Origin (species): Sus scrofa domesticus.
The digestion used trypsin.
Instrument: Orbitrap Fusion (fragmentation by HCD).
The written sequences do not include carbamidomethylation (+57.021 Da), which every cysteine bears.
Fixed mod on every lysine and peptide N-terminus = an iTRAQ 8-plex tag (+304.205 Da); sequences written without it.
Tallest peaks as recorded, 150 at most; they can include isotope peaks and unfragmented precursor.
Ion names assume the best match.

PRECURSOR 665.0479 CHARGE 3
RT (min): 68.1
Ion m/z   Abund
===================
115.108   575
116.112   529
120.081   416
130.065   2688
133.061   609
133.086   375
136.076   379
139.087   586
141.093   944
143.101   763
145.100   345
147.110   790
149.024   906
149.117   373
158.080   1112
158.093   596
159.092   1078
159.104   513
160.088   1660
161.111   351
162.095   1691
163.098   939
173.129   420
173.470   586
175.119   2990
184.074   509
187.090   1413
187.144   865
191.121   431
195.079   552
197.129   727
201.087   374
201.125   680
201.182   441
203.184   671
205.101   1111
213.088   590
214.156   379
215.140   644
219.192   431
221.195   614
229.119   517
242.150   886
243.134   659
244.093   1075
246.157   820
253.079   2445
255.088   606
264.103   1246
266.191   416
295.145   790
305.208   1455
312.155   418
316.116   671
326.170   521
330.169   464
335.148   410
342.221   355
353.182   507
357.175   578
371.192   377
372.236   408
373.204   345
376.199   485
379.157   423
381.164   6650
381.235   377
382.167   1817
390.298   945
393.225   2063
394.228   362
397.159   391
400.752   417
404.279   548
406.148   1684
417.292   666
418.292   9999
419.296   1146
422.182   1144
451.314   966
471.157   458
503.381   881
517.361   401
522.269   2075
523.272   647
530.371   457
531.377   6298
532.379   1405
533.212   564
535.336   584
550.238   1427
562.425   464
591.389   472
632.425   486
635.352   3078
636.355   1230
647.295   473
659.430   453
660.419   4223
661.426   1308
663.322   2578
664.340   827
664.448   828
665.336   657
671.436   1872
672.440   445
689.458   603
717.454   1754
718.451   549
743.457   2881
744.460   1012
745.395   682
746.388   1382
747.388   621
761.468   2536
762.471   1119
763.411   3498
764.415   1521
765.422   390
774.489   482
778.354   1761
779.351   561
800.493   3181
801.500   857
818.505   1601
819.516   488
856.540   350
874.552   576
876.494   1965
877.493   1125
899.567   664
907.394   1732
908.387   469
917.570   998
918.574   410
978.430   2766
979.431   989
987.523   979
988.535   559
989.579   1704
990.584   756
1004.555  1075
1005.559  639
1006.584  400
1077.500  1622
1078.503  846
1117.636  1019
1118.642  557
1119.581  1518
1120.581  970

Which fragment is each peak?
b1+ (418.292); b2+ (531.377); b3+ (660.419); y6+ (763.411); y5+ (635.352); y1+ (175.119); b4-H2O+ (743.457); b4+ (761.468); y4+ (522.269); y3+ (393.225); y7+ (876.494); b6+ (989.579); y6+ isotope (764.415); y9+ (1119.581); b2+ isotope (532.379); y6-NH3+ (746.388); b3+ isotope (661.426); y5+ isotope (636.355); b1+ isotope (419.296); y7+ isotope (877.493); b4+ isotope (762.471); int DQ (244.093); y8+ (1004.555); b7+ (1117.636); b4-H2O+ isotope (744.460); y8-NH3+ (987.523); y9+ isotope (1120.581); a1+ (390.298); int QL (242.150); a2+ (503.381); int TI-CO (187.144); y2+ (246.157); b6+ isotope (990.584); int TI-H2O (197.129); y6-H2O+ (745.395); int ID-CO (201.125); int LE (243.134); y4+ isotope (523.272); int TI (215.140); y8+ isotope (1005.559); y6-NH3+ isotope (747.388); y1-NH3+ (158.093); int IDQ (357.175); b5+ (874.552); reporter ion (115.108); y8-NH3+ isotope (988.535); b7+ isotope (1118.642); reporter ion (116.112); int ID (229.119); int QLE-H2O (353.182); a3+ (632.425); y3-NH3+ (376.199); int TID (330.169); int TID-H2O (312.155); y6+ 2nd isotope (765.422); int QL-CO (214.156); int QLE (371.192); y3+ isotope (394.228); b5-H2O+ (856.540); y6-H2O++ (373.204)

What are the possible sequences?
LLETIDQLQLEFAR - very high, 99%
Another precursor seems to contribute: LLWTVVAEDIQSCR [z=3] - y2+ (335.148); y3+ (422.182); y4+ (550.238); y5+ (663.322); y6+ (778.354); b4+ (818.505); y7+ (907.394); y8+ (978.430); y9+ (1077.500)